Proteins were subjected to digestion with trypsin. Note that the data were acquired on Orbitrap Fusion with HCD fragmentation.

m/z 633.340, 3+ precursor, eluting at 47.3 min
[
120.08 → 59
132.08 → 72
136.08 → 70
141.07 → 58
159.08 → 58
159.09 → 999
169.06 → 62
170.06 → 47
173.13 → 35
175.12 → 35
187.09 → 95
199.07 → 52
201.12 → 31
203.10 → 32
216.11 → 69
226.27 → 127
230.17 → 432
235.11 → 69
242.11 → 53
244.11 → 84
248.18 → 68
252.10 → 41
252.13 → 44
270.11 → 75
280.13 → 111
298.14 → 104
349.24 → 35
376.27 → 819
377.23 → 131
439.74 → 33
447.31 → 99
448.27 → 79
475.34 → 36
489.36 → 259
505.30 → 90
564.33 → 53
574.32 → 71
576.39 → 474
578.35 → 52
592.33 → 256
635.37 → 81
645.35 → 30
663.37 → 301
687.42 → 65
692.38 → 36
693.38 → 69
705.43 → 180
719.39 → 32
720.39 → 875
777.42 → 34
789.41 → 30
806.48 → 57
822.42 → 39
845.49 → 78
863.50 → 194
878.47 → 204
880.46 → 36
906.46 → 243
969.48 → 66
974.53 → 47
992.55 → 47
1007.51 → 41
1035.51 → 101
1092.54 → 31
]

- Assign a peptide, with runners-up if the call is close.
  1. [+229.1629]-FAGSAGWEGTESLK[+229.1629] - very high

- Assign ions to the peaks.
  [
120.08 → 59 imm F
132.08 → 72 unassigned
136.08 → 70 unassigned
141.07 → 58 int SA-H2O
159.08 → 58 int SA
159.09 → 999 imm W
169.06 → 62 unassigned
170.06 → 47 unassigned
173.13 → 35 int SL-CO
175.12 → 35 unassigned
187.09 → 95 unassigned
199.07 → 52 unassigned
201.12 → 31 int SL
203.10 → 32 unassigned
216.11 → 69 int GW-CO
226.27 → 127 unassigned
230.17 → 432 intact tag
235.11 → 69 unassigned
242.11 → 53 unassigned
244.11 → 84 int GW
248.18 → 68 unassigned
252.10 → 41 unassigned
252.13 → 44 unassigned
270.11 → 75 unassigned
280.13 → 111 unassigned
298.14 → 104 unassigned
349.24 → 35 a1
376.27 → 819 y1
377.23 → 131 unassigned
439.74 → 33 unassigned
447.31 → 99 unassigned
448.27 → 79 b2
475.34 → 36 unassigned
489.36 → 259 y2
505.30 → 90 b3
564.33 → 53 a4
574.32 → 71 b4-H2O
576.39 → 474 y3
578.35 → 52 unassigned
592.33 → 256 b4
635.37 → 81 unassigned
645.35 → 30 b5-H2O
663.37 → 301 b5
687.42 → 65 y4-H2O
692.38 → 36 unassigned
693.38 → 69 unassigned
705.43 → 180 y4
719.39 → 32 unassigned
720.39 → 875 b6
777.42 → 34 unassigned
789.41 → 30 unassigned
806.48 → 57 y5
822.42 → 39 unassigned
845.49 → 78 y6-H2O
863.50 → 194 y6
878.47 → 204 a7
880.46 → 36 unassigned
906.46 → 243 b7
969.48 → 66 unassigned
974.53 → 47 y7-H2O
992.55 → 47 y7
1007.51 → 41 a8
1035.51 → 101 b8
1092.54 → 31 unassigned
]

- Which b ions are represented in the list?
  b2, b3, b4, b5, b6, b7 and b8.